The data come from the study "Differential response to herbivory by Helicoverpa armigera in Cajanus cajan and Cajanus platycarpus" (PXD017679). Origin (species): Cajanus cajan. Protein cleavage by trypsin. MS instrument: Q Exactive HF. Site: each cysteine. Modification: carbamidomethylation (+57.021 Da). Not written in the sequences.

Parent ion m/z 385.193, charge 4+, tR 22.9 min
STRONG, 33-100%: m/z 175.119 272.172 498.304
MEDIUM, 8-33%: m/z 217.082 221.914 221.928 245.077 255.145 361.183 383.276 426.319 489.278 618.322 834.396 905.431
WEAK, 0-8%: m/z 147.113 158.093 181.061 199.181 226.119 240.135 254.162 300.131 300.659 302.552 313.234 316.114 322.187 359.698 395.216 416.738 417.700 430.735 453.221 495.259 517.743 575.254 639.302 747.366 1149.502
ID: IFKDEASEEKGER
Assignment confidence: 99%
Modified residues: none
Formula: C65H104N18O25
Bond coverage: 10 of 12
Protein's organism: Cajanus cajan
Order not fixed by the main ion series: I1-F2, G11-E12
Explained peaks: y1 (175.119); y3 (361.183); y7 (834.396); y4 (489.278); y5 (618.322); y8 (905.431); y10²⁺ (575.254); y6 (747.366); y8²⁺ (453.221); y7²⁺ (417.700); y5-H2O²⁺ (300.659); y1-NH3 (158.093); y9²⁺ (517.743); DEA internal (316.114); y10 (1149.502); y11²⁺ (639.302)